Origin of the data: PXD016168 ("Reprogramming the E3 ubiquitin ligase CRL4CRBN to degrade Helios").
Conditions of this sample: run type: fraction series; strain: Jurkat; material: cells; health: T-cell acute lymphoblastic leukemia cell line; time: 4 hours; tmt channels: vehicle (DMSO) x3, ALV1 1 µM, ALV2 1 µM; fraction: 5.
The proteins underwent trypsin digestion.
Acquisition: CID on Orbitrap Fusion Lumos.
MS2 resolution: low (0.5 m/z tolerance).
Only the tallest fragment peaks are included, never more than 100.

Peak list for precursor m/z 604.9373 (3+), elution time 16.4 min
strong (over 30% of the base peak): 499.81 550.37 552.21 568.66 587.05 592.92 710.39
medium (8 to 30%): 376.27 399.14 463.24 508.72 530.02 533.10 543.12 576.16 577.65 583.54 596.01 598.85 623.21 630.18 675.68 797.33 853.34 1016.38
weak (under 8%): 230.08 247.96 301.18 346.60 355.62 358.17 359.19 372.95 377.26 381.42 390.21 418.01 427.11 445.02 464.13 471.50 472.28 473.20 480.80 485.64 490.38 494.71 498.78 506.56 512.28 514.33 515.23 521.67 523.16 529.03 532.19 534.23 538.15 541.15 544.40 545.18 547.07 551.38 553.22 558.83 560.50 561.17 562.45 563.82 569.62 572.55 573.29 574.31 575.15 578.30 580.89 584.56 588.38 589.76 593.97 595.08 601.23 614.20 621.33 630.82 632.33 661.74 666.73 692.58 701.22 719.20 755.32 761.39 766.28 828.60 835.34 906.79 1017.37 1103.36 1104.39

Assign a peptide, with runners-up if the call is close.
#1 (tmt)-C(cam)SEC(cam)SYSC(cam)SSK(tmt) | 0.99

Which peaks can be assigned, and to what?
y1 376.27 | y1 isotope 377.26 | b1 390.21 | y5^2 399.14 | y2 463.24 | y2 isotope 464.13 | y6^2 480.80 | b6-H2O^2 499.81 | b6^2 508.72 | b7-H2O^2 543.12 | y3 550.37 | y3 isotope 551.38 | b7^2 552.21 | a3 578.30 | prec-H2O^3 598.85 | b8-H2O^2 623.21 | b9^2 675.68 | y4 710.39 | b4 766.28 | y5 797.33 | b5-H2O 835.34 | b5 853.34 | b6 1016.38 | b6 isotope 1017.37 | b7 1103.36 | b7 isotope 1104.39

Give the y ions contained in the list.
y1, y2, y3, y4, y5 and y6.

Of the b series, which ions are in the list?
b1, b4, b5, b6, b7 and b9.